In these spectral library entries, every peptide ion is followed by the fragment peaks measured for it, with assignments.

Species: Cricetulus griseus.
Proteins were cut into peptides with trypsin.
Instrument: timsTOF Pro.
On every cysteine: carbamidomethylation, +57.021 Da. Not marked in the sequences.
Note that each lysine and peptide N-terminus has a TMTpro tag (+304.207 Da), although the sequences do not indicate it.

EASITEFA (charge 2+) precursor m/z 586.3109
[120.082,999] [immonium F]
[122.069,13]
[136.078,30]
[140.072,32]
[158.054,11]
[174.150,13]
[203.102,62]
[205.105,61]
[230.171,11]
[231.108,21]
[237.122,14] [y2]
[241.162,29]
[251.250,274]
[255.250,210]
[257.256,279]
[259.264,319]
[263.276,395]
[267.292,225]
[333.154,11]
[345.267,28]
[371.179,20]
[406.264,12] [a1]
[434.258,101] [b1]
[477.297,14] [a2]
[505.295,104] [b2]
[562.313,11]
[564.329,41] [a3]
[574.316,101] [b3-H2O]
[591.323,15]
[592.325,496] [b3]
[659.405,17]
[677.418,59] [a4]
[687.401,26] [b4-H2O]
[705.410,145] [b4]
[762.465,45]
[778.467,12] [a5]
[788.444,131] [b5-H2O]
[806.454,111] [b5]
[907.506,37] [a6]
[917.491,20] [b6-H2O]
[935.498,38] [b6]
Match confidence: confident